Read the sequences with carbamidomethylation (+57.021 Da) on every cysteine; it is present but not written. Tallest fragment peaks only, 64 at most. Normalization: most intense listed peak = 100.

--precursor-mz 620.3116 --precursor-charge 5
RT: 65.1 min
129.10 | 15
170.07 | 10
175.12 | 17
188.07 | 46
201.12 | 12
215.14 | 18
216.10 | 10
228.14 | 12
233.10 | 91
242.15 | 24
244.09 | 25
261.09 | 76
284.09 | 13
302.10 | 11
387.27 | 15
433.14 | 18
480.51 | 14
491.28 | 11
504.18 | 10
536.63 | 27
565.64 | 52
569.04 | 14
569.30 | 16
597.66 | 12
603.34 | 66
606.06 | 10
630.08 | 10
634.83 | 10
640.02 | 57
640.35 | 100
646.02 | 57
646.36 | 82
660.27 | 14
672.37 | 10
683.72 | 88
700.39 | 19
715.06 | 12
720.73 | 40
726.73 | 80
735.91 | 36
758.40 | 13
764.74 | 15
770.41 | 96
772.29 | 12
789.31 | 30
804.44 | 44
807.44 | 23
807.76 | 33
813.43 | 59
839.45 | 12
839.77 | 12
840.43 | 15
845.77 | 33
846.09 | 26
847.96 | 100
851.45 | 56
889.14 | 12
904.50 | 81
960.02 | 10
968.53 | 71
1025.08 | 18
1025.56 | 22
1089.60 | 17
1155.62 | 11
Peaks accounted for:
* 175.12 = y(1) +R
* 387.27 = y(3) +LV
* 700.39 = y(12)²⁺
* 735.91 = y(13)²⁺ +A
* 804.44 = y(14)²⁺ +H
* 536.63 = y(14)³⁺
* 847.96 = y(15)²⁺ +S
* 565.64 = y(15)³⁺
* 904.50 = y(16)²⁺ +L
* 603.34 = y(16)³⁺
* 968.53 = y(17)²⁺ +Q
* 646.02 = y(17)³⁺
* 1025.08 = y(18)²⁺ +I
* 683.72 = y(18)³⁺
* 1089.60 = y(19)²⁺ +E
* 726.73 = y(19)³⁺
* 770.41 = y(20)³⁺ +M
* 813.43 = y(21)³⁺ +E
* 851.45 = y(22)³⁺ +N
* 889.14 = y(23)³⁺ +L
* 261.09 = b(2) +ME
* 433.14 = b(4) +GD
* 660.27 = b(6) +LN
* 789.31 = b(7) +E
* 839.45 = y(15)-NH3²⁺
* 960.02 = y(17)-NH3²⁺
* 772.29 = b(7)-NH3
* 233.10 = a(2)
* 201.12 = LS internal
* 216.10 = SQ internal
* 228.14 = LN internal
* 242.15 = IQ internal
* 244.09 = NE internal
* 284.09 = EGD-H2O internal
* 302.10 = EGD internal
* 504.18 = NEME internal
* 646.36 = y(17)³⁺+i
Putative peptide: MEGDLNEMEIQLSHANRQAAESQKLVR
Posterior probability: 0.99
Calculated monoisotopic mass: 3096.5081 Da; Bond coverage: 15 of 26

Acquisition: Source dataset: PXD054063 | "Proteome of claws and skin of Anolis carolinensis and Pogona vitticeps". The study's record names Anolis carolinensis and Pogona vitticeps. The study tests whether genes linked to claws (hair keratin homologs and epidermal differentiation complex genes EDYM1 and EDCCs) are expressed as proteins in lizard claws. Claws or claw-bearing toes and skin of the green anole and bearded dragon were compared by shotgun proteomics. Digestion: trypsin. Instrument and fragmentation method: Orbitrap Exploris 480, HCD.